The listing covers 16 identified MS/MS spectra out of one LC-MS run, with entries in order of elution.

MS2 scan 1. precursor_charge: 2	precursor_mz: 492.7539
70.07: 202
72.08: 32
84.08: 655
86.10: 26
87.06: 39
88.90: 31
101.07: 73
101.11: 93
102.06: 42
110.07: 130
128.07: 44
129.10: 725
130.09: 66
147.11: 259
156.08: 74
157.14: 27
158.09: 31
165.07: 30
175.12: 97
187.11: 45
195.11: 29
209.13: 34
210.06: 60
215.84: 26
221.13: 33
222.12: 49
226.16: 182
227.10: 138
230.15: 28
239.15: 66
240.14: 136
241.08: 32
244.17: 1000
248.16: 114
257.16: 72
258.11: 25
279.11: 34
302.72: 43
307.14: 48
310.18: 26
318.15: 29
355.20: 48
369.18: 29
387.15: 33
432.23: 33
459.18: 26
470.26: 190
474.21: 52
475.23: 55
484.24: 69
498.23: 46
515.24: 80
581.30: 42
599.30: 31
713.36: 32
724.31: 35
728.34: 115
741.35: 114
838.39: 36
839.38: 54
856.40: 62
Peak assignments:
y1: 147.11
y2: 244.17
y4: 470.26
y5: 599.30
y6: 728.34
y7: 856.40
b2: 257.16
b4: 515.24
b6: 741.35
b7: 838.39
y1-H2O: 129.10
y1-NH3: 130.09
y2-H2O: 226.16
y3-H2O: 355.20
y5-H2O: 581.30
y7-NH3: 839.38
b2-H2O: 239.15
b2-NH3: 240.14
b3-NH3: 369.18
b4-NH3: 498.23
b6-NH3: 724.31
a1: 101.11
parent-NH3++: 484.24
int. EP: 227.10
int. QE: 258.11
int. QEE: 387.15
imm. P: 70.07
imm. K-NH3: 84.08
imm. Q: 101.07
imm. E: 102.06
Call: KQEEPEPK
Estimated probability: 99%
Error: +0.9 ppm

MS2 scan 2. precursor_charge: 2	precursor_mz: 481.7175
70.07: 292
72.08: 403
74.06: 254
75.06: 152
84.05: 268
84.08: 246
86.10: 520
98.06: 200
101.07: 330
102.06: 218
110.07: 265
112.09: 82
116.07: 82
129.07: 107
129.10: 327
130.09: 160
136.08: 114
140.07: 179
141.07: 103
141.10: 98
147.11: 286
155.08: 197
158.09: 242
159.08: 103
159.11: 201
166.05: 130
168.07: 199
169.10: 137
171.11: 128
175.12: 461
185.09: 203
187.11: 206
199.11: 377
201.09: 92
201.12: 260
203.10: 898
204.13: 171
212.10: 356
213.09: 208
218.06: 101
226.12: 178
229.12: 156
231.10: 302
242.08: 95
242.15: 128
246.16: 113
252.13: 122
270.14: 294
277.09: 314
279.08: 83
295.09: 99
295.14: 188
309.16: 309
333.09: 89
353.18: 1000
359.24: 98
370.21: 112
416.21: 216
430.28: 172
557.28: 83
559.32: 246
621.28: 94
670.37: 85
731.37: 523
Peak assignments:
y1: 147.11
y2: 204.13
y4: 416.21
b2: 218.06
b3: 333.09
y1-H2O: 129.10
y1-NH3: 130.09
y2-NH3: 187.11
imm. P: 70.07
imm. T: 74.06
imm. K-NH3: 84.08
imm. L/I: 86.10
Call: GC(cam)DITPDGK
Estimated probability: 90%
Error: +3.1 ppm
Probably co-isolated: TEGDEALAR, charge 2, m/z 481.23; its peaks: y1 175.12, b2 231.10, y2 246.16, y3 359.24, y4 430.28, y5 559.32, y7 731.37

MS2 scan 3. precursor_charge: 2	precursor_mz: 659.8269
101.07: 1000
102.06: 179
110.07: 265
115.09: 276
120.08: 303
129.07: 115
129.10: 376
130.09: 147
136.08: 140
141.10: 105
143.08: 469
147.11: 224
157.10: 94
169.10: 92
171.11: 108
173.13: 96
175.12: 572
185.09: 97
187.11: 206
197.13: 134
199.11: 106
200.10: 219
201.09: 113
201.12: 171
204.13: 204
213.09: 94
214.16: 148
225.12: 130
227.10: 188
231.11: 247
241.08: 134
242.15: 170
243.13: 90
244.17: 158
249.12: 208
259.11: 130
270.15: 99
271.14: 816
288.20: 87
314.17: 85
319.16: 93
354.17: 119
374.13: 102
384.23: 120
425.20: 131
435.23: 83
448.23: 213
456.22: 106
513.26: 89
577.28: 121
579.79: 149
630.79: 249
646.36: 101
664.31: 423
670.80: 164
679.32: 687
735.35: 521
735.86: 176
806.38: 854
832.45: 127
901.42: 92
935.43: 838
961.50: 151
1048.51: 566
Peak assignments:
y1: 175.12
y4: 448.23
y5: 577.28
y6: 664.31
y7: 735.35
y8: 806.38
y9: 935.43
y10: 1048.51
b2: 143.08
b3: 271.14
b4: 384.23
b5: 513.26
y11-H2O++: 579.79
a2: 115.09
int. AQ: 200.10
int. EA: 201.09
int. QL-CO: 214.16
int. LE-H2O: 225.12
int. QL: 242.15
int. LE: 243.13
int. LEA: 314.17
imm. Q: 101.07
imm. E: 102.06
Call: AAQLEAASEAAMR
Estimated probability: 99%
Error: +3.4 ppm

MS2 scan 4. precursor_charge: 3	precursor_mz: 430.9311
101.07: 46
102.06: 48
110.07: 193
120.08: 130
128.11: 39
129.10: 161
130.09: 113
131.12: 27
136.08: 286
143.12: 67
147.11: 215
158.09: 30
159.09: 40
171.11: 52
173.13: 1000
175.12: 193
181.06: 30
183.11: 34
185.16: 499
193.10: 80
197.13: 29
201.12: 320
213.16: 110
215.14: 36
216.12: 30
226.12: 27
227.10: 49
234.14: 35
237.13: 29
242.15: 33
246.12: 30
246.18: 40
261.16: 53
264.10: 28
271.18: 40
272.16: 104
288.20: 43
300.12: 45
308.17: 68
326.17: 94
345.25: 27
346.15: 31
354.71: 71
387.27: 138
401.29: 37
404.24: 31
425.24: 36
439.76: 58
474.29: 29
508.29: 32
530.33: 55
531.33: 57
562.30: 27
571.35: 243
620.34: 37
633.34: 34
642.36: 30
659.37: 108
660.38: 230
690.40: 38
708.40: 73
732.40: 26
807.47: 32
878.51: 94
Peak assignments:
y1: 147.11
y2: 246.18
y3: 345.25
y3++: 173.13
y4: 474.29
y5: 571.35
y6: 708.40
y6++: 354.71
y7: 807.47
y7++: 404.24
y8: 878.51
y8++: 439.76
b2: 213.16
y1-H2O: 129.10
y1-NH3: 130.09
y6-H2O: 690.40
a2: 185.16
int. VA-CO: 143.12
int. VA: 171.11
int. VT-H2O: 183.11
int. VT: 201.12
int. PE: 227.10
int. VH: 237.13
int. TVA: 272.16
int. AVH: 308.17
int. PEV: 326.17
int. PEVV: 425.24
imm. E: 102.06
imm. H: 110.07
Call: LVTVAVHPEVVK
Estimated probability: 99%
Error: +0.6 ppm

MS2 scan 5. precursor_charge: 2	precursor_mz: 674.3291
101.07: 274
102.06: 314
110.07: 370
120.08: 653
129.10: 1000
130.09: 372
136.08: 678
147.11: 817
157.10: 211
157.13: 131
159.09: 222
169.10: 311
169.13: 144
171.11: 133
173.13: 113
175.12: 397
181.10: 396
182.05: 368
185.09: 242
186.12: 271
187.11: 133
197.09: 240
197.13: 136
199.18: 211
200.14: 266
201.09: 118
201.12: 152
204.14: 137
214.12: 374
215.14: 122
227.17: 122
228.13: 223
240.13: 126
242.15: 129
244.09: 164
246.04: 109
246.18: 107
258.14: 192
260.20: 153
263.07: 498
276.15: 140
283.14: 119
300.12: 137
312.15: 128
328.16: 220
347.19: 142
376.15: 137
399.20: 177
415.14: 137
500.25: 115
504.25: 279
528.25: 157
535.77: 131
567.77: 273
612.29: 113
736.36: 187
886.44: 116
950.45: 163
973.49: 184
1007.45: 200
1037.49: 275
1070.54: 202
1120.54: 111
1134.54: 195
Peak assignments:
y1: 147.11
y2: 246.18
y6: 736.36
y8: 950.45
y9: 1037.49
y10: 1134.54
y10++: 567.77
b2: 214.12
b6: 612.29
y1-H2O: 129.10
y1-NH3: 130.09
y9-CH4SO: 973.49
y10-CH4SO: 1070.54
y10-CH4SO++: 535.77
b2-NH3: 197.09
a2: 186.12
int. PSD: 300.12
Call: VNPSDVDM(ox)DLVK
Estimated probability: 99%
Error: +3.6 ppm

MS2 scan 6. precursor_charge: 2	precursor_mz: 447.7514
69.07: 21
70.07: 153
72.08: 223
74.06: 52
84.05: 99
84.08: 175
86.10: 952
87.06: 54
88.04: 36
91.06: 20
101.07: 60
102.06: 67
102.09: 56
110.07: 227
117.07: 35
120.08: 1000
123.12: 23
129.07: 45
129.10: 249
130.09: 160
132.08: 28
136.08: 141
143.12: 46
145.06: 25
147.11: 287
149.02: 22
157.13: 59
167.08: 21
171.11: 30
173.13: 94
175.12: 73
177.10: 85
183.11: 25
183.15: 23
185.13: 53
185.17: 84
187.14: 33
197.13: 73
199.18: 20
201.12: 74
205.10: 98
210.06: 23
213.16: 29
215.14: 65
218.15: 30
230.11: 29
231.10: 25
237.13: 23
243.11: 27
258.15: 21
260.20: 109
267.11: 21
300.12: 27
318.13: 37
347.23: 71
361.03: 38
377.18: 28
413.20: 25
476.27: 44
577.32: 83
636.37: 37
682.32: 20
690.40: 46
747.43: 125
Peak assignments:
y1: 147.11
y2: 260.20
y3: 347.23
y4: 476.27
y5: 577.32
y6: 690.40
y7: 747.43
b2: 205.10
y1-H2O: 129.10
y1-NH3: 130.09
a2: 177.10
int. GL-CO: 143.12
int. GL: 171.11
int. SL-CO: 173.13
int. SL-H2O: 183.11
int. LT-CO: 187.14
int. LT-H2O: 197.13
int. SL: 201.12
int. LT: 215.14
int. TE: 231.10
int. TES-H2O: 300.12
int. TES: 318.13
imm. T: 74.06
imm. E-H2O: 84.05
imm. K-NH3: 84.08
imm. L/I: 86.10
imm. E: 102.06
imm. F: 120.08
Call: FGLTESLK
Estimated probability: 99%
Error: +2.7 ppm

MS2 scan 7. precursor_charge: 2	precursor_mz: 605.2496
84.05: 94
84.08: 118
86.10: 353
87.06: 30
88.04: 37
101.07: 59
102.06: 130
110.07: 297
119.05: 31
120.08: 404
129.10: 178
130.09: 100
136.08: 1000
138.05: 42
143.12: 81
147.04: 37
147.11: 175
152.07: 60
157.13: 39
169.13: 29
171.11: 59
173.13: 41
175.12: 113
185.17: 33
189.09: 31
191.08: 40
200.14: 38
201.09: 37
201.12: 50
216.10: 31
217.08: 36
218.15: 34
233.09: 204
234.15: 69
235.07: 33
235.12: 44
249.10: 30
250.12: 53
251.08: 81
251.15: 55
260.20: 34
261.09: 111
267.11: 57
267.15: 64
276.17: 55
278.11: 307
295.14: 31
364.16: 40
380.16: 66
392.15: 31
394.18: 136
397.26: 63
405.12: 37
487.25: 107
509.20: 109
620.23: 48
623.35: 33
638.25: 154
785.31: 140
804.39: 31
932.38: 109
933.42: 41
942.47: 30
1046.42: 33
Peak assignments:
y1: 147.11
y2: 234.15
y3: 394.18
y4: 509.20
y5: 638.25
y6: 785.31
y7: 932.38
y8: 1046.42
b2: 278.11
y1-H2O: 129.10
y1-NH3: 130.09
b2-NH3: 261.09
a2: 250.12
int. FF-CO: 267.15
int. FF: 295.14
int. FED: 392.15
imm. E-H2O: 84.05
imm. K-NH3: 84.08
imm. N: 87.06
imm. D: 88.04
imm. E: 102.06
imm. F: 120.08
imm. Y: 136.08
Call: YNFFEDC(cam)SK
Estimated probability: 99%
Error: +3.2 ppm

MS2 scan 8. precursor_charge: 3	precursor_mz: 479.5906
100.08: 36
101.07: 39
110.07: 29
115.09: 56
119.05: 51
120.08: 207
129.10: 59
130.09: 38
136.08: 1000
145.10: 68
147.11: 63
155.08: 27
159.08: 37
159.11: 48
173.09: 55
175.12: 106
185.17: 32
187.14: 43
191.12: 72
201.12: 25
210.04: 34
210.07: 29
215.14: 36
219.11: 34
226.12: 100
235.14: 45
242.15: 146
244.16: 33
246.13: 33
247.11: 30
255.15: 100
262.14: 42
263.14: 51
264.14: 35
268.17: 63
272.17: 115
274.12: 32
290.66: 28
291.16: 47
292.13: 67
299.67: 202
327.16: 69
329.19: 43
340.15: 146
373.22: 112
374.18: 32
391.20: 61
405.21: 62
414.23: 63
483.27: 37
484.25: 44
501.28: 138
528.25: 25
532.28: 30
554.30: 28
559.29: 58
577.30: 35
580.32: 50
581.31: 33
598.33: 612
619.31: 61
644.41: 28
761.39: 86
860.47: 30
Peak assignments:
y1: 175.12
y2: 272.17
y3: 373.22
y4: 501.28
y5: 598.33
y5++: 299.67
y6: 761.39
y7: 860.47
b2: 173.09
b4: 414.23
b5: 577.30
y2-NH3: 255.15
y4-H2O: 483.27
y4-NH3: 484.25
y5-H2O: 580.32
y5-NH3: 581.31
y5-H2O++: 290.66
y5-NH3++: 291.16
b2-H2O: 155.08
b3-H2O: 268.17
b5-H2O: 559.29
a2: 145.10
int. TI-CO: 187.14
int. TI: 215.14
int. PQ: 226.12
int. YV-CO: 235.14
int. IQ: 242.15
int. YV: 263.14
int. QY-CO: 264.14
int. QY: 292.13
int. PQT: 327.16
int. QYV: 391.20
int. IQY: 405.21
imm. Q: 101.07
imm. Y: 136.08
Call: ATIQYVYPQTPR
Estimated probability: 99%
Error: +2.8 ppm

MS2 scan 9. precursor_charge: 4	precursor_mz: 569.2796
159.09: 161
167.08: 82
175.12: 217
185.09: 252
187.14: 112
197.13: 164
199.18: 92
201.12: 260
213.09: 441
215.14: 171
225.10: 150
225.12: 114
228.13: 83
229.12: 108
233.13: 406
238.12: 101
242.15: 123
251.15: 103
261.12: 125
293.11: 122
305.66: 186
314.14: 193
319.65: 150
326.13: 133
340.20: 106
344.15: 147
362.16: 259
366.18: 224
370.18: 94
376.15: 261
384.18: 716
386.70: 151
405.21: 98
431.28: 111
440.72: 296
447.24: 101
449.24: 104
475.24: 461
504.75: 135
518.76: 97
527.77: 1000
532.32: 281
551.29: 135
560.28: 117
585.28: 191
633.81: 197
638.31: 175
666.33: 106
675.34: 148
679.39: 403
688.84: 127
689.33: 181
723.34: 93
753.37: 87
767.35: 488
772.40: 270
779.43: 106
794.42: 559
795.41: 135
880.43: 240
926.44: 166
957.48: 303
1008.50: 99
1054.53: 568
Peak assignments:
y3: 431.28
y4: 532.32
y5: 679.39
y5++: 340.20
y6: 794.42
y7: 957.48
y8: 1054.53
y8++: 527.77
y9++: 585.28
y10++: 633.81
b2: 225.10
b3: 362.16
b4: 475.24
b4++: 238.12
b5: 638.31
b5++: 319.65
b6: 767.35
b6++: 384.18
b7: 880.43
b7++: 440.72
b8: 1008.50
b8++: 504.75
y8-H2O++: 518.76
y11-H2O++: 688.84
y11-NH3++: 689.33
b3-H2O: 344.15
b4-H2O++: 229.12
a4: 447.24
int. PD-CO: 185.09
int. PD: 213.09
int. PY-CO: 233.13
int. LQ: 242.15
int. HL: 251.15
int. PY: 261.12
int. YE: 293.11
int. DPY: 376.15
Call: HSHLYELQPDPYDFTQRK
Estimated probability: 99%
Error: +1.2 ppm

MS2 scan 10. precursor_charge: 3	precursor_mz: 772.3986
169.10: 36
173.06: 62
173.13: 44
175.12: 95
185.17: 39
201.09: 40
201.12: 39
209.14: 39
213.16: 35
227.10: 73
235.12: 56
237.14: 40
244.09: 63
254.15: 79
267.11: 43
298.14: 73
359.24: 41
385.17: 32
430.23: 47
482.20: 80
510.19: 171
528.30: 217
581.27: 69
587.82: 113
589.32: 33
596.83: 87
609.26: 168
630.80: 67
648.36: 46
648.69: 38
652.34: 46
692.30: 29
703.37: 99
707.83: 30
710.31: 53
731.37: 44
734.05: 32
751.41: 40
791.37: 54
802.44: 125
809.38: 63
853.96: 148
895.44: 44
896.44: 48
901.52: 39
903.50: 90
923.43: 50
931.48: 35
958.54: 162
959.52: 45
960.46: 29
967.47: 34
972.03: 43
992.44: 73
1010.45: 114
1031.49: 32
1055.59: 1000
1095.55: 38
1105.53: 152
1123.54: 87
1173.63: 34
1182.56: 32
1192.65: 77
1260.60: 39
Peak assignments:
y1: 175.12
y3: 359.24
y6: 703.37
y7: 802.44
y8: 901.52
y9: 958.54
y10: 1055.59
y10++: 528.30
y11: 1192.65
y11++: 596.83
y16++: 853.96
y17++: 903.50
y18++: 972.03
y21+++: 734.05
b2: 173.06
b3: 244.09
b5: 510.19
b6: 609.26
b7: 710.31
b8: 809.38
b9: 923.43
b10: 1010.45
b11: 1123.54
b12: 1260.60
b12++: 630.80
b14++: 707.83
y11-H2O++: 587.82
b7-H2O: 692.30
b8-H2O: 791.37
b10-H2O: 992.44
b11-H2O: 1105.53
a5: 482.20
a6: 581.27
a11: 1095.55
int. VT-CO: 173.13
int. AE: 201.09
int. VT: 201.12
int. HV-CO: 209.14
int. HP: 235.12
int. HV: 237.14
int. PGV: 254.15
int. EH: 267.11
Call: DGAEHVTVNSLHPGVVNTELAR
Estimated probability: 99%
Error: +3.2 ppm

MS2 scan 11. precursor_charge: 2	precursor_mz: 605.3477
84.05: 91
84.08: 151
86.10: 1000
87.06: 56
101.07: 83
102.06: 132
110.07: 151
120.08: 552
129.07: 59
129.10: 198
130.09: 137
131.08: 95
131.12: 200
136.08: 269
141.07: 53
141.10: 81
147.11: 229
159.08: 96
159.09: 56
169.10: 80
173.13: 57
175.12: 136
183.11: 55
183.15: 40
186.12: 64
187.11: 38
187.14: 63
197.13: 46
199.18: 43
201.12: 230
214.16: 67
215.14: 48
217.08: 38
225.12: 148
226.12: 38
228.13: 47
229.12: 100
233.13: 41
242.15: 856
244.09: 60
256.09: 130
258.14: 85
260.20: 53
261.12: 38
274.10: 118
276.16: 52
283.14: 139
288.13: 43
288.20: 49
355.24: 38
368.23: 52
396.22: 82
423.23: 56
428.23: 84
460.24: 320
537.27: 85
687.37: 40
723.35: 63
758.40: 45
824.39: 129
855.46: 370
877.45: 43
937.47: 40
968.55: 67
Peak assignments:
y1: 147.11
y2: 276.16
y4: 460.24
y6: 687.37
y7: 758.40
y8: 855.46
y8++: 428.23
y9: 968.55
b2: 242.15
b3: 355.24
y1-H2O: 129.10
y1-NH3: 130.09
y2-H2O: 258.14
b2-NH3: 225.12
a2: 214.16
int. PA-CO: 141.10
int. PA: 169.10
int. SE: 217.08
int. NL: 228.13
int. PAN: 283.14
int. IPAN: 396.22
imm. E-H2O: 84.05
imm. K-NH3: 84.08
imm. L/I: 86.10
imm. N: 87.06
imm. Q: 101.07
imm. E: 102.06
Call: LQIPANLPSEK
Estimated probability: 99%
Error: +3.6 ppm
Probably co-isolated: ASDITWNFEK, charge 2, m/z 605.79; its peaks: b2 159.08, b3 274.10, y3 423.23, y4 537.27, y5 723.35, y6 824.39, y7 937.47

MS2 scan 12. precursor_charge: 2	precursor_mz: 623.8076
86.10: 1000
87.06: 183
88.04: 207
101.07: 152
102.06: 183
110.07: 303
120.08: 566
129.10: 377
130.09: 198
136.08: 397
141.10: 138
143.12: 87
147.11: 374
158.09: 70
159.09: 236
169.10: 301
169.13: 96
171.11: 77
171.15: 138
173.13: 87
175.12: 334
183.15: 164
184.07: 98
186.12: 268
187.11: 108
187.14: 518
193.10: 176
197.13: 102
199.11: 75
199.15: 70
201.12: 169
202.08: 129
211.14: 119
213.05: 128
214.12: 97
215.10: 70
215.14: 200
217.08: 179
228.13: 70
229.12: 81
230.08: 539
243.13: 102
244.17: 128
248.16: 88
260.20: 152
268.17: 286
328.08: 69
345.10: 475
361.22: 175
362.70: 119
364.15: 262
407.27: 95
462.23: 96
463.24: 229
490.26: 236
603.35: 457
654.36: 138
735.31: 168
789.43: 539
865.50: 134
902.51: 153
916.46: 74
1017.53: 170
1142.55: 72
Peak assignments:
y1: 175.12
y3: 361.22
y4: 490.26
y5: 603.35
y6: 789.43
y7: 902.51
y8: 1017.53
b2: 230.08
b3: 345.10
y1-NH3: 158.09
b2-NH3: 213.05
b3-NH3: 328.08
a1: 87.06
a2: 202.08
imm. L/I: 86.10
imm. D: 88.04
imm. E: 102.06
imm. W: 159.09
Call: NDDLWLESVR
Estimated probability: 99%
Error: +1.3 ppm

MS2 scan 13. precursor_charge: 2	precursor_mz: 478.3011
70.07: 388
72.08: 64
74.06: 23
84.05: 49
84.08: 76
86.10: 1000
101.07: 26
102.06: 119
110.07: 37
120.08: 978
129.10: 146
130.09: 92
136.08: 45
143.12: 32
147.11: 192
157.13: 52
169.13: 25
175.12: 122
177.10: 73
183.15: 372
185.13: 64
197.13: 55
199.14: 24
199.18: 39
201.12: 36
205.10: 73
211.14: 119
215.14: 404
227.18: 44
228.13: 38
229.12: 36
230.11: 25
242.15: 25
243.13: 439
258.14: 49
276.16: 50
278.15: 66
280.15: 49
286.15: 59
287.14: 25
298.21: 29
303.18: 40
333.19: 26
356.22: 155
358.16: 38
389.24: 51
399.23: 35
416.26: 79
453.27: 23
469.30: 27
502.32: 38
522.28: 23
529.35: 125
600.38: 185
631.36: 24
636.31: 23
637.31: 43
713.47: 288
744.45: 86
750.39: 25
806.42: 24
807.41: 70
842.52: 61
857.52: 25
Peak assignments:
y1: 175.12
y2: 303.18
y3: 416.26
y4: 529.35
y5: 600.38
y6: 713.47
y7: 842.52
b2: 243.13
b3: 356.22
a2: 215.14
parent-H2O++: 469.30
int. LA-CO: 157.13
int. LA: 185.13
int. LL-CO: 199.18
int. LL: 227.18
int. LQ: 242.15
int. LAL: 298.21
imm. E-H2O: 84.05
imm. L/I: 86.10
imm. Q: 101.07
imm. E: 102.06
Call: LELALLQR
Estimated probability: 99%
Error: +1.5 ppm

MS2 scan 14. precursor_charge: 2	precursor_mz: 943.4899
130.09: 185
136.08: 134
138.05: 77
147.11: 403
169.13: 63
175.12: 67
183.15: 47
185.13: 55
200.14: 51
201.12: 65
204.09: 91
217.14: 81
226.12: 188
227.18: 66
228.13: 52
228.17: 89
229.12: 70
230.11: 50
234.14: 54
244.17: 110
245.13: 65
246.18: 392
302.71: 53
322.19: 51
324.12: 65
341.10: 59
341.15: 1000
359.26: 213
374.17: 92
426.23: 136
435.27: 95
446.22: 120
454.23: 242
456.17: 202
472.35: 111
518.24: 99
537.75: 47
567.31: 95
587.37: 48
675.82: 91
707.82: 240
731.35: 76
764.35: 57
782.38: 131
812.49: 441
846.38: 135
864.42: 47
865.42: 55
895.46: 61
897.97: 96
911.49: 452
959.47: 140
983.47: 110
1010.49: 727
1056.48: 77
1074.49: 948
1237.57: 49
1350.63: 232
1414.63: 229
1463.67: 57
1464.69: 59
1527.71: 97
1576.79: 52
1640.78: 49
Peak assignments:
y1: 147.11
y2: 246.18
y3: 359.26
y4: 472.35
y5: 587.37
y7: 812.49
b4: 518.24
b6: 731.35
b7: 846.38
b8: 959.47
b9: 1074.49
b9++: 537.75
b12: 1414.63
b12++: 707.82
b13: 1527.71
b13++: 764.35
b14: 1640.78
y1-NH3: 130.09
y2-H2O: 228.17
b7-CH4SO: 782.38
b8-CH4SO: 895.46
b9-CH4SO: 1010.49
b9-H2O: 1056.48
b12-CH4SO: 1350.63
b14-CH4SO: 1576.79
parent-CH4SO++: 911.49
int. DL-CO: 201.12
int. PQ: 226.12
int. II: 227.18
int. DL: 229.12
int. DPQ: 341.15
int. DPQD: 456.17
int. PQDII: 567.31
Call: M(ox)RVDVNDLDPQDIIVK
Estimated probability: 99%
Error: +2.0 ppm

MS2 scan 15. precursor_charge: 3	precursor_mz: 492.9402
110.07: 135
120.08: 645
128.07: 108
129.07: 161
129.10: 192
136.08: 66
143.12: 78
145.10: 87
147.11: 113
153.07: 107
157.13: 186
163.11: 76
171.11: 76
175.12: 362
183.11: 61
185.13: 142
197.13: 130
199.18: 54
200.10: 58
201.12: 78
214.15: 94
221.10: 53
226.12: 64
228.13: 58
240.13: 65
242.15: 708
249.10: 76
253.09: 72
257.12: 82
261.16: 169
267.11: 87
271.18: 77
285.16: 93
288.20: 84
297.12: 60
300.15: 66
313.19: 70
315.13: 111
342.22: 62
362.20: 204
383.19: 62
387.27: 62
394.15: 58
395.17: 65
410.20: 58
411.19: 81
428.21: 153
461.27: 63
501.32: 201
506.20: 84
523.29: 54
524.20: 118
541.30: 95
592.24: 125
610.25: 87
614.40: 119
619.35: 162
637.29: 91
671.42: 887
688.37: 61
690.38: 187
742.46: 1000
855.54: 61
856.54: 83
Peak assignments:
y1: 147.11
y2: 261.16
y3: 362.20
y4: 461.27
y7: 690.38
b2: 200.10
b3: 315.13
b4: 428.21
b5: 541.30
b6: 688.37
y1-H2O: 129.10
b3-H2O: 297.12
b4-H2O: 410.20
b4-NH3: 411.19
b5-H2O: 523.29
int. VAG: 228.13
int. ADL: 300.15
imm. F: 120.08
Call: QADLIFVAGTVTNK
Estimated probability: 99%
Error: +0.3 ppm

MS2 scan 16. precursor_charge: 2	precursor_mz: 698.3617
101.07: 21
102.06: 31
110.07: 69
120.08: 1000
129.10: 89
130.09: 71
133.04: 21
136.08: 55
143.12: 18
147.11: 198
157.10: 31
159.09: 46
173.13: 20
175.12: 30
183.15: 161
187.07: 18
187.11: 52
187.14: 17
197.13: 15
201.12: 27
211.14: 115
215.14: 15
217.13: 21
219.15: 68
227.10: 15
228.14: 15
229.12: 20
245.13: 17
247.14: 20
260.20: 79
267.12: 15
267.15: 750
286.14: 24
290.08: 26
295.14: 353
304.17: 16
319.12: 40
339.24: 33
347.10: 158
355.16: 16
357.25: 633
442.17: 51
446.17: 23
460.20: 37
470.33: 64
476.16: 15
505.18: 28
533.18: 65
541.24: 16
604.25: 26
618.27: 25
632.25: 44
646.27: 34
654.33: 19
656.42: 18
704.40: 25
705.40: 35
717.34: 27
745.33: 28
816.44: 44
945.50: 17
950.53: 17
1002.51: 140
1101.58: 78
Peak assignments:
y1: 147.11
y2: 260.20
y3: 357.25
y4: 470.33
y5: 656.42
y6: 816.44
y8: 1002.51
y9: 1101.58
b2: 295.14
y1-H2O: 129.10
y1-NH3: 130.09
y3-H2O: 339.24
a2: 267.15
int. VG: 157.10
int. IP-CO: 183.15
int. GE: 187.07
int. IP: 211.14
int. FV-CO: 219.15
int. FV: 247.14
int. VGE: 286.14
int. EC(cam): 290.08
int. FVG: 304.17
int. GEC(cam): 347.10
int. VGEC(cam): 446.17
int. C(cam)WI: 460.20
int. EC(cam)W: 476.16
int. GEC(cam)W: 533.18
imm. E: 102.06
imm. F: 120.08
imm. C(cam): 133.04
imm. W: 159.09
Call: FFVGEC(cam)WIPLK
Estimated probability: 99%
Error: +2.3 ppm

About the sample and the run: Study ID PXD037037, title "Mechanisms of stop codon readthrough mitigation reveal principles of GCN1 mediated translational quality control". Organisms in this study: Caenorhabditis elegans and Homo sapiens. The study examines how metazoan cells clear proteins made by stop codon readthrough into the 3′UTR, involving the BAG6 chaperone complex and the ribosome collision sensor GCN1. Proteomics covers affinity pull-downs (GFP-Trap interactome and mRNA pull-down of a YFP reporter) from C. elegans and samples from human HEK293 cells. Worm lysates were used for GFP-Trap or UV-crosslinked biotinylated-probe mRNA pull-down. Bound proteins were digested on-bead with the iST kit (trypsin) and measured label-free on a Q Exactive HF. Proteolytic enzyme: trypsin. The spectra come from Q Exactive HF, and fragmentation was by HCD.